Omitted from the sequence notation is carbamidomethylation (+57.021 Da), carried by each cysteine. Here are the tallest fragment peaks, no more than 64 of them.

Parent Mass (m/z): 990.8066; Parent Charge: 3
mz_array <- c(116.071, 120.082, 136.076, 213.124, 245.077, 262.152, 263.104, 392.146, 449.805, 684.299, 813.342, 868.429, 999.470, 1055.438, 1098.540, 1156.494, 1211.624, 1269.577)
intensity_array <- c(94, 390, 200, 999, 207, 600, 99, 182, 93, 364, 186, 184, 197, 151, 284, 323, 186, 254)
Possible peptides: {"RNAPLDSNMVIFDEVITNQEGSYDSR": 0.90}
PTMs: none
Calculated monoisotopic mass: 2969.3825 Da
Error: +5.2 ppm
Matched intensity: 76%
Cleavages seen: 10 of 25
Measured neutral mass: 2969.398 Da
Peak annotations: y2 at 262.152 | imm(F) at 120.082 | y6 at 684.299 | y10 at 1156.494 | b10 at 1098.540 | y11 at 1269.577 | DE internal at 245.077 | imm(Y) at 136.076 | b9 at 999.470 | b11 at 1211.624 | y7 at 813.342 | b8 at 868.429 | FDE internal at 392.146 | y9 at 1055.438 | FD internal at 263.104

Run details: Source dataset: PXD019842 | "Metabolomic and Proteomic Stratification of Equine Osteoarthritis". The analysed material came from Equus caballus. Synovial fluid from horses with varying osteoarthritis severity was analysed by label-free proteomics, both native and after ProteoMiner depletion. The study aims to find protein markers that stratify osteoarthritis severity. Recorded for this sample: material: synovial fluid; extract: ProteoMiner depleted. Proteins were cut into peptides with trypsin. Mass spectrometer used: Q Exactive.